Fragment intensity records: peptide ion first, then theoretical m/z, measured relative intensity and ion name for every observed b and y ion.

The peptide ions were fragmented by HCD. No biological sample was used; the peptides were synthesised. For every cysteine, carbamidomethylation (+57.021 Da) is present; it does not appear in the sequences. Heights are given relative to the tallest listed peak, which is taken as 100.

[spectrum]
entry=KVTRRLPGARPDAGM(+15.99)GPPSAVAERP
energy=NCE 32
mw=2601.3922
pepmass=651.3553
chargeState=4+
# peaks
272.172 <12> <y2>, 449.937 <100> <b12 3+>
462.251 <25> <y9 2+>, 472.251 <25> <y4>
560.642 <25> <b16 3+>, 571.320 <25> <y5>
592.993 <25> <b17 3+>, 642.357 <25> <y6>
729.389 <25> <y7>, 826.442 <75> <y8>

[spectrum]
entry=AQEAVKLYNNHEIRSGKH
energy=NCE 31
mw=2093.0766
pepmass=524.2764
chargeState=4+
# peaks
156.077 <98> <y1>, 200.103 <49> <b2>
329.146 <8> <b3>, 349.209 <8> <y6 2+>
400.183 <2> <b4>, 413.730 <2> <y7 2+>
452.225 <1> <y11 3+>, 482.260 <8> <y8 2+>
489.920 <3> <y12 3+>, 499.251 <2> <b5>
504.260 <2> <b13 3+>, 532.618 <18> <y13 3+>
539.281 <4> <y9 2+>, 565.641 <13> <y14 3+>
589.320 <29> <y15 3+>, 596.302 <8> <y10 2+>
632.334 <100> <y16 3+>, 647.010 <6> <b17 3+>
675.020 <7> <y17 3+>, 677.834 <25> <y11 2+>
697.410 <6> <y6>, 734.376 <30> <y12 2+>
798.424 <24> <y13 2+>, 826.453 <8> <y7>
847.958 <6> <y14 2+>, 963.512 <2> <y8>

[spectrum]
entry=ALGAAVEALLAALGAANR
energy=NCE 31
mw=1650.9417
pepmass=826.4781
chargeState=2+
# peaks
175.119 <8> <y1>, 185.128 <9> <b2>
242.150 <30> <b3>, 289.162 <4> <y2>
313.187 <25> <b4>, 360.199 <9> <y3>
384.224 <31> <b5>, 431.236 <15> <y4>
483.293 <15> <b6>, 488.258 <53> <y5>
601.342 <32> <y6>, 612.335 <19> <b7>
672.379 <64> <y7>, 683.372 <21> <b8>
743.416 <95> <y8>, 796.456 <19> <b9>
856.500 <79> <y9>, 909.540 <7> <b10>
969.584 <53> <y10>, 980.578 <4> <b11>
1040.621 <59> <y11>, 1051.615 <3> <b12>
1169.664 <100> <y12>, 1268.732 <49> <y13>
1339.769 <27> <y14>, 1410.806 <2> <y15>
1467.828 <8> <y16>

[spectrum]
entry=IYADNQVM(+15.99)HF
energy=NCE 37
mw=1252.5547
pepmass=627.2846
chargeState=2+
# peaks
166.086 <20> <y1>, 277.155 <46> <b2>
303.145 <100> <y2>, 450.181 <49> <y3>
549.249 <17> <y4>, 677.308 <7> <y5>
791.350 <17> <y6>, 906.377 <16> <y7>
977.415 <25> <y8>, 1140.478 <8> <y9>

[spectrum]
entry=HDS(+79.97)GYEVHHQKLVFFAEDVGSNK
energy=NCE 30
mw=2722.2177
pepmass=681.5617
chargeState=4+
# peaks
147.113 <8> <y1>, 253.093 <26> <b2>
261.156 <13> <y2>, 348.188 <7> <y3>
405.209 <44> <y4>, 410.196 <5> <y8 2+>
420.091 <7> <b3>, 466.858 <8> <b11 3+>
483.730 <8> <y9 2+>, 503.177 <9> <b8 2+>
504.278 <38> <y5>, 504.552 <15> <b12 3+>
537.575 <13> <b13 3+>, 557.264 <4> <y10 2+>
571.706 <7> <b9 2+>, 573.634 <5> <y15 3+>
586.598 <27> <b14 3+>, 619.305 <61> <y6>
635.621 <18> <b15 3+>, 635.735 <9> <b10 2+>
659.300 <10> <b16 3+>, 699.783 <12> <b11 2+>
702.314 <13> <b17 3+>, 740.656 <27> <b18 3+>
748.347 <75> <y7>, 756.325 <6> <b12 2+>
769.219 <19> <b6>, 805.859 <18> <b13 2+>
819.384 <100> <y8>, 868.287 <8> <b7>
879.393 <21> <b14 2+>, 966.453 <56> <y9>
1005.346 <11> <b8>, 1113.521 <19> <y10>

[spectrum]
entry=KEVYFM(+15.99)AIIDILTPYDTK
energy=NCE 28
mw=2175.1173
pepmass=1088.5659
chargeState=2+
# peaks
248.160 <27> <y2>, 258.145 <2> <b2>
357.213 <14> <b3>, 363.187 <10> <y3>
520.277 <10> <b4>, 623.304 <100> <y5>
667.345 <10> <b5>, 724.351 <35> <y6>
814.380 <8> <b6>, 837.435 <16> <y7>
885.417 <12> <b7>, 907.476 <4> <b15 2+>
950.519 <18> <y8>, 998.502 <27> <b8>
1065.546 <24> <y9>, 1111.586 <16> <b9>
1178.630 <29> <y10>, 1226.613 <14> <b10>
1291.714 <16> <y11>, 1339.697 <10> <b11>
1362.751 <14> <y12>, 1452.781 <10> <b12>
1509.787 <10> <y13>, 1553.828 <18> <b13>
1656.855 <4> <y14>

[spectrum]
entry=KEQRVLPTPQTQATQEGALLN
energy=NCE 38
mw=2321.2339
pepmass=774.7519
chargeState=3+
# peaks
133.061 <100> <y1>, 246.145 <30> <y2>
377.732 <12> <b6 2+>, 476.782 <20> <b8 2+>
542.305 <23> <b4>, 589.338 <40> <b10 2+>
639.862 <20> <b11 2+>, 641.373 <17> <b5>
703.891 <40> <b12 2+>, 739.410 <53> <b13 2+>
754.457 <72> <b6>, 789.934 <23> <b14 2+>
853.963 <30> <b15 2+>, 918.484 <10> <b16 2+>
946.995 <13> <b17 2+>, 952.557 <47> <b8>
982.513 <13> <b18 2+>, 1177.669 <12> <b10>

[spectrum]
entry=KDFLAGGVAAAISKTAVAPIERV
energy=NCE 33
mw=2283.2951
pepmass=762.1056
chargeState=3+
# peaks
118.086 <4> <y1>, 244.129 <35> <b2>
274.187 <13> <y2>, 307.187 <4> <y5 2+>
391.198 <18> <b3>, 394.719 <3> <b8 2+>
403.230 <3> <y3>, 430.237 <9> <b9 2+>
465.756 <12> <b10 2+>, 501.274 <7> <b11 2+>
504.282 <19> <b4>, 516.314 <1> <y4>
542.330 <15> <y10 2+>, 557.816 <1> <b12 2+>
575.319 <21> <b5>, 585.846 <12> <y11 2+>
601.332 <4> <b13 2+>, 613.367 <84> <y5>
632.340 <7> <b6>, 642.388 <6> <y12 2+>
665.380 <3> <b14 2+>, 677.906 <6> <y13 2+>
684.404 <82> <y6>, 689.362 <9> <b7>
713.425 <6> <y14 2+>, 715.904 <16> <b15 2+>
748.943 <10> <y15 2+>, 751.422 <9> <b16 2+>
783.472 <57> <y7>, 788.430 <18> <b8>
798.478 <1> <y16 2+>, 800.956 <3> <b17 2+>
826.988 <6> <y17 2+>, 836.475 <3> <b18 2+>
854.509 <66> <y8>, 855.499 <57> <y18 2+>
859.467 <18> <b9>, 891.018 <40> <y19 2+>
930.504 <21> <b10>, 947.560 <12> <y20 2+>
955.557 <100> <y9>, 1001.541 <35> <b11>
1021.094 <12> <y21 2+>, 1078.607 <10> <y22 2+>
1083.652 <18> <y10>, 1114.625 <22> <b12>
1170.684 <38> <y11>, 1201.658 <10> <b13>
1283.768 <9> <y12>, 1354.805 <4> <y13>
1425.842 <1> <y14>

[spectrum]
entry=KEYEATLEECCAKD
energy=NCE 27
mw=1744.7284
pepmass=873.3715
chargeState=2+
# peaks
262.140 <75> <y2>, 333.177 <25> <y3>
421.208 <25> <b3>, 550.251 <50> <b4>
621.288 <50> <b5>, 653.238 <50> <y5>
722.336 <25> <b6>, 782.281 <50> <y6>
835.420 <50> <b7>, 911.323 <75> <y7>
964.462 <25> <b8>, 1024.407 <50> <y8>
1093.505 <25> <b9>, 1125.455 <100> <y9>
1196.492 <75> <y10>, 1325.535 <50> <y11>
1484.603 <50> <b12>, 1488.598 <75> <y12>

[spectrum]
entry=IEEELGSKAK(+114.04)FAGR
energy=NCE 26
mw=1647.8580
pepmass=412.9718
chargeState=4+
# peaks
175.119 <4> <y1>, 232.140 <10> <y2>
243.134 <22> <b2>, 303.178 <12> <y3>
326.854 <4> <y8 3+>, 372.177 <9> <b3>
446.262 <10> <y7 2+>, 450.246 <15> <y4>
489.778 <44> <y8 2+>, 501.219 <20> <b4>
512.599 <6> <y13 3+>, 518.288 <100> <y9 2+>
574.830 <17> <y10 2+>, 639.352 <7> <y11 2+>
692.384 <5> <y5>, 763.421 <8> <y6>

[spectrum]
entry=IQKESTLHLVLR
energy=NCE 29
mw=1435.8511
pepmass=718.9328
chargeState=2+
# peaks
175.119 <25> <y1>, 242.150 <59> <b2>
288.203 <15> <y2>, 370.245 <6> <b3>
387.271 <14> <y3>, 499.287 <22> <b4>
500.355 <15> <y4>, 534.314 <5> <y9 2+>
598.362 <100> <y10 2+>, 637.414 <27> <y5>
662.391 <27> <y11 2+>, 750.498 <12> <y6>
851.546 <16> <y7>, 938.578 <56> <y8>
1050.594 <5> <b9>, 1067.621 <73> <y9>
1195.716 <66> <y10>

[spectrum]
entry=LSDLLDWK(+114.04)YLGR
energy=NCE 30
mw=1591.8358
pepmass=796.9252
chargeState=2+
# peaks
175.119 <7> <y1>, 201.123 <9> <b2>
232.140 <28> <y2>, 316.150 <63> <b3>
345.224 <15> <y3>, 429.234 <33> <b4>
508.288 <32> <y4>, 526.270 <5> <y7 2+>
542.318 <8> <b5>, 582.812 <5> <y8 2+>
639.354 <7> <y9 2+>, 657.345 <9> <b6>
696.867 <6> <y10 2+>, 740.383 <15> <y11 2+>
750.426 <32> <y5>, 843.425 <4> <b7>
936.505 <51> <y6>, 1051.532 <100> <y7>
1085.563 <4> <b8>, 1164.616 <52> <y8>
1248.626 <2> <b9>, 1277.700 <9> <y9>
1361.710 <4> <b10>, 1392.727 <6> <y10>
1479.759 <4> <y11>

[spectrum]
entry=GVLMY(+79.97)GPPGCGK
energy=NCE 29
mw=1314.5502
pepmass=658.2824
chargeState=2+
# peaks
147.113 <14> <y1>, 157.097 <14> <b2>
204.134 <11> <y2>, 270.181 <50> <b3>
364.165 <3> <y3>, 401.222 <4> <b4>
421.186 <5> <y4>, 518.239 <15> <y5>
523.695 <57> <y9 2+>, 580.237 <61> <y10 2+>
615.292 <46> <y6>, 672.313 <82> <y7>
915.343 <100> <y8>, 1046.384 <57> <y9>
1159.468 <19> <y10>

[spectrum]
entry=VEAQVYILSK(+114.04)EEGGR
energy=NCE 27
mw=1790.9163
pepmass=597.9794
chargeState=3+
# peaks
175.119 <3> <y1>, 229.118 <100> <b2>
232.140 <6> <y2>, 289.162 <23> <y3>
300.155 <13> <b3>, 395.196 <11> <y6 2+>
418.204 <21> <y4>, 428.214 <20> <b4>
438.712 <26> <y7 2+>, 495.254 <27> <y8 2+>
527.282 <11> <b5>, 547.247 <42> <y5>
551.796 <13> <y9 2+>, 633.328 <32> <y10 2+>
682.862 <30> <y11 2+>, 690.346 <14> <b6>
746.891 <12> <y12 2+>, 782.410 <69> <y13 2+>
789.385 <29> <y6>, 803.430 <12> <b7>
846.931 <21> <y14 2+>, 876.417 <98> <y7>
916.514 <2> <b8>, 989.501 <83> <y8>
1102.585 <37> <y9>, 1265.648 <38> <y10>
1364.717 <10> <y11>